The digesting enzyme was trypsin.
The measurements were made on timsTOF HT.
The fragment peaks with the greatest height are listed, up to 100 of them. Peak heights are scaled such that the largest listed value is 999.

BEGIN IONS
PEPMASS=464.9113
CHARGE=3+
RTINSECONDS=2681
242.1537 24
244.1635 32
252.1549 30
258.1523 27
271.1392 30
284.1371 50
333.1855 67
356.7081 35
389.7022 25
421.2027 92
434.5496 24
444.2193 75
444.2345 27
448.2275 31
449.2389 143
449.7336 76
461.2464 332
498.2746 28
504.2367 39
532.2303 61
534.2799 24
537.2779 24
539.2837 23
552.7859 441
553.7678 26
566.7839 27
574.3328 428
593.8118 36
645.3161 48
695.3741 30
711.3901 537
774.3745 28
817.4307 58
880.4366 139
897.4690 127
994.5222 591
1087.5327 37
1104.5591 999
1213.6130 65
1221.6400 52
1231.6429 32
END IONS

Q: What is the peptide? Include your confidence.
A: GNVQPWHIQSAR - very high, 99%

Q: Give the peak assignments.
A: 1104.56 y9-H2O+ | 994.52 y8+ | 711.39 y6+ | 552.79 y9-H2O++ | 574.33 y5+ | 461.25 y4+ | 449.24 y7++ | 880.44 y7-NH3+ | 897.47 y7+ | 444.22 y4-NH3+ | 333.19 y3+ | 1221.64 y10+ | 284.14 internal PW | 271.14 b3+ | 534.28 internal PWHI

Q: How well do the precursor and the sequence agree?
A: We calculate m/z 464.9092, so the error is +4.5 ppm.

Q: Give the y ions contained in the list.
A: y3, y4, y5, y6, y7, y8 and y10.

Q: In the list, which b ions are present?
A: b3.

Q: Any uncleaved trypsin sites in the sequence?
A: The peptide contains none.